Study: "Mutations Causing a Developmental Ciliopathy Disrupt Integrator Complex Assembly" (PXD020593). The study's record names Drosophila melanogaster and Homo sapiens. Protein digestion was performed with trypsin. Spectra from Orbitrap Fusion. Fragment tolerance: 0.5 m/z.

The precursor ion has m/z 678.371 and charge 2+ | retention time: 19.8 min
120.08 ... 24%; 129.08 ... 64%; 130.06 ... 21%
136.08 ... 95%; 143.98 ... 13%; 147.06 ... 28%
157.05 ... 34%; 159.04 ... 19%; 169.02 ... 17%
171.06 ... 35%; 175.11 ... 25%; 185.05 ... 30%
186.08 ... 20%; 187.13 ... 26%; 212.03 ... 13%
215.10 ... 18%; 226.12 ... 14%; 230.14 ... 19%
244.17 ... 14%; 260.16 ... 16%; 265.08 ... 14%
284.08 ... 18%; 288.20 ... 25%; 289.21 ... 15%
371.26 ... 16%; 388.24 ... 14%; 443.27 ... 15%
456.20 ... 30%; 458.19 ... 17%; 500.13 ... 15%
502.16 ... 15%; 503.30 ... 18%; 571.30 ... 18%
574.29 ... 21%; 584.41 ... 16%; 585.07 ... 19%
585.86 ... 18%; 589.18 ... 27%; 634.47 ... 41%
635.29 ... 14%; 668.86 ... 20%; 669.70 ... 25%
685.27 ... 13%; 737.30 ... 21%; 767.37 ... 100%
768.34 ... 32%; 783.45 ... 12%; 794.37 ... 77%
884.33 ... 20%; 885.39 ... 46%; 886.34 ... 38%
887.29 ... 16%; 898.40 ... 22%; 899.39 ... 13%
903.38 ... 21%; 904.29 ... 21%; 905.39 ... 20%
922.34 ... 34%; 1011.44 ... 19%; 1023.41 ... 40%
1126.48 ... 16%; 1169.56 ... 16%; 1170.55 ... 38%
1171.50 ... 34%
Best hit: KTDLMPTIPSPR, secure
Mods: none
Chemical formula: C59H102N16O18S
Cleavages seen: 6 of 11
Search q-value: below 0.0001
Protein: Ensconsin, isoform F (ens, A8JNK1)
Protein positions: 344-355
Protein's organism: Drosophila melanogaster
Explained peaks: y1-H2O = 157.05 | y1 = 175.11 | b2-H2O = 212.03 | b2 = 230.14 | y4 = 456.20 | b4 = 458.19 | b5-H2O = 571.30 | b5 = 589.18 | y7 = 767.37 | y7 iso1 = 768.34 | y8 = 898.40 | y8 iso1 = 899.39 | y9 = 1011.44 | y10 = 1126.48